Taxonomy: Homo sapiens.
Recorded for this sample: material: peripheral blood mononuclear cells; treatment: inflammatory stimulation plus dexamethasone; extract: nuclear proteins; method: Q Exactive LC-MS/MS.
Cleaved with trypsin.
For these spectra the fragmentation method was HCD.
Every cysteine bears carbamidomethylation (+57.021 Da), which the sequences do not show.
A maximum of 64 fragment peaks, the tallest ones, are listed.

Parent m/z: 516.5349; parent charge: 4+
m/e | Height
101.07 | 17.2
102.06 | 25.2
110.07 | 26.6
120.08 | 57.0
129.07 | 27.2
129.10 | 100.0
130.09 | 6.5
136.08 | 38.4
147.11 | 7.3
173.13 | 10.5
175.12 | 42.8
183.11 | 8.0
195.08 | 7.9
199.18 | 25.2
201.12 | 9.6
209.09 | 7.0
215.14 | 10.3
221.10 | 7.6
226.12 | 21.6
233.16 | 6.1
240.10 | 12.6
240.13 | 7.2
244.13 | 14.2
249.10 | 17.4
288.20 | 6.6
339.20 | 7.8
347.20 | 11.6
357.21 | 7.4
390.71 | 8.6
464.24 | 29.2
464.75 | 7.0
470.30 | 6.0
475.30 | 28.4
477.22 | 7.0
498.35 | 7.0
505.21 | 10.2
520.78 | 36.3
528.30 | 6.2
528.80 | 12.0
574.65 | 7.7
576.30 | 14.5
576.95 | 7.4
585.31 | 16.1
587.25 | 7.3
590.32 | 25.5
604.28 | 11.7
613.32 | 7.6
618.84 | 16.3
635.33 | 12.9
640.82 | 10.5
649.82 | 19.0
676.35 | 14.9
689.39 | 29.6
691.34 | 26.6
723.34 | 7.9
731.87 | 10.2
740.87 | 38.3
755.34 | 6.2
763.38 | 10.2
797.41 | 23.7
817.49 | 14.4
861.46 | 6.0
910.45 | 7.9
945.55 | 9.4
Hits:
- ILDKLEDYQQKVDKATR, 99%
Elemental formula: C90H151N25O30; Monoisotopic mass: 2062.1059 Da; Precursor error: +2.2 ppm; Share of listed intensity explained: 40%; Cleavages seen: 12 of 16; Taxon: Homo sapiens; Observed mass: 2062.110 Da; Residues the ladder does not order: I1-D3, Y8-Q9, A15-T16
Matched peaks: y1+ 175.12, y3+ 347.20, y4+ 475.30, y5+ 590.32, y6+ 689.39, y7+ 817.49, y8+ 945.55, y10++ 618.84, y11++ 676.35, y12++ 740.87, y13++ 797.41, y14++ 861.46, y14+++ 574.65, b4+ 470.30, y9-H2O++ 528.30, y9-NH3++ 528.80, y12-H2O++ 731.87, y15-NH3++ 910.45, a2+ 199.18, int(LDK) 357.21, Imm-Q 101.07, Imm-E 102.06, Imm-Y 136.08